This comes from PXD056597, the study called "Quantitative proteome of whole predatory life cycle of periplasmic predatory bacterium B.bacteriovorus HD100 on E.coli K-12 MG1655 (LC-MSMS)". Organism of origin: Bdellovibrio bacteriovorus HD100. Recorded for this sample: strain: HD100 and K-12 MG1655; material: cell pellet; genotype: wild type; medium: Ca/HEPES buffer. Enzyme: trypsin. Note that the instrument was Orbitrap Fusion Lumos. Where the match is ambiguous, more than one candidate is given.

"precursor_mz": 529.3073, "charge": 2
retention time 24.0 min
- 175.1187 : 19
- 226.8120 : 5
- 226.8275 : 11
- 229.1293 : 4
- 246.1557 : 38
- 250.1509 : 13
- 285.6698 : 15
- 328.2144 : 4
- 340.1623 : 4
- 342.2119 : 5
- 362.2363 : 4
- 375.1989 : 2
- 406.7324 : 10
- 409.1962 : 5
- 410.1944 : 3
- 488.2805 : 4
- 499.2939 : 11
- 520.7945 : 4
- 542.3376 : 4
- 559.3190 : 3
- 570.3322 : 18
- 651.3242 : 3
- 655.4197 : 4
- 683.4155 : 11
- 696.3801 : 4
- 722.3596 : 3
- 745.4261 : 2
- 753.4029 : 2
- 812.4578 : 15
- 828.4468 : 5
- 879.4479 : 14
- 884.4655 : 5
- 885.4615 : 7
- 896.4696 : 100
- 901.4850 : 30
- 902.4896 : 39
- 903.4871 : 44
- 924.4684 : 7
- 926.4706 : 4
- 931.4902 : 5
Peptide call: [TMTpro]-GHAIEAR, probability 0.99
Calculated mass: 1056.6001 Da | Backbone bonds with an ion: 6 of 6 | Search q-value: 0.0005 | Taxon: Bdellovibrio bacteriovorus | Measured neutral mass: 1056.600 Da | Order taken from the database: none
Fragment ions:
- 175.1187 : 19 [y1]
- 226.8120 : 5 [?]
- 226.8275 : 11 [?]
- 229.1293 : 4 [y2-17]
- 246.1557 : 38 [y2]
- 250.1509 : 13 [?]
- 285.6698 : 15 [?]
- 328.2144 : 4 [?]
- 340.1623 : 4 [?]
- 342.2119 : 5 [b4^2]
- 362.2363 : 4 [b1]
- 375.1989 : 2 [y3]
- 406.7324 : 10 [b5^2]
- 409.1962 : 5 [?]
- 410.1944 : 3 [?]
- 488.2805 : 4 [y4]
- 499.2939 : 11 [b2]
- 520.7945 : 4 [precursor-17^2]
- 542.3376 : 4 [a3]
- 559.3190 : 3 [y5]
- 570.3322 : 18 [b3]
- 651.3242 : 3 [?]
- 655.4197 : 4 [a4]
- 683.4155 : 11 [b4]
- 696.3801 : 4 [y6]
- 722.3596 : 3 [?]
- 745.4261 : 2 [?]
- 753.4029 : 2 [?]
- 812.4578 : 15 [b5]
- 828.4468 : 5 [?]
- 879.4479 : 14 [?]
- 884.4655 : 5 [?]
- 885.4615 : 7 [?]
- 896.4696 : 100 [?]
- 901.4850 : 30 [?]
- 902.4896 : 39 [?]
- 903.4871 : 44 [?]
- 924.4684 : 7 [?]
- 926.4706 : 4 [?]
- 931.4902 : 5 [?]